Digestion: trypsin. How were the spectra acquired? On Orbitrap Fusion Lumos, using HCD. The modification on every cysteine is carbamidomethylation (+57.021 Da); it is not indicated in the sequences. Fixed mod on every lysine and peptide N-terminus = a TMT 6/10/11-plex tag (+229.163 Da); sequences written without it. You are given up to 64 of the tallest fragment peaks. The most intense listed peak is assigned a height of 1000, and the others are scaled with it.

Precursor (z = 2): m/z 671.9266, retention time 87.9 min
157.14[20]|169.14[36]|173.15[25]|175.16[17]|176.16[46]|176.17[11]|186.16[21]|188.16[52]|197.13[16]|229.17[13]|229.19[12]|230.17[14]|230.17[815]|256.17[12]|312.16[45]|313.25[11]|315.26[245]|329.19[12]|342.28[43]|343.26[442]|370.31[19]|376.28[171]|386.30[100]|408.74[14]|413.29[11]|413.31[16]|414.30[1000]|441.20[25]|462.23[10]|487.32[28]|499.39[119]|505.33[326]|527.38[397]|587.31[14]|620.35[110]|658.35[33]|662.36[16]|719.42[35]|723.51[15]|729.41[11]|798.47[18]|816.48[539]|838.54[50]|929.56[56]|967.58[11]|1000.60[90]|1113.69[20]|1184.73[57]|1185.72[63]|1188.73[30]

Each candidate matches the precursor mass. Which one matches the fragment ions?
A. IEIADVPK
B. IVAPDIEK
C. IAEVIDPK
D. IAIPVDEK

Option D: IAIPVDEK.

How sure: firm
What each peak is: 414.30 b2, 230.17 intact tag, 816.48 y5, 343.26 b1, 527.38 b3, 505.33 y2, 315.26 a1, 376.28 y1, 499.39 a3, 620.35 y3, 386.30 a2, 1000.60 y7, 929.56 y6, 838.54 b6, 312.16 internal PVD, 169.14 internal PV-CO, 719.42 y4, 487.32 y2-H2O, 441.20 internal PVDE, 798.47 y5-H2O, 197.13 internal PV, 723.51 b5, 408.74 y5++, 967.58 b7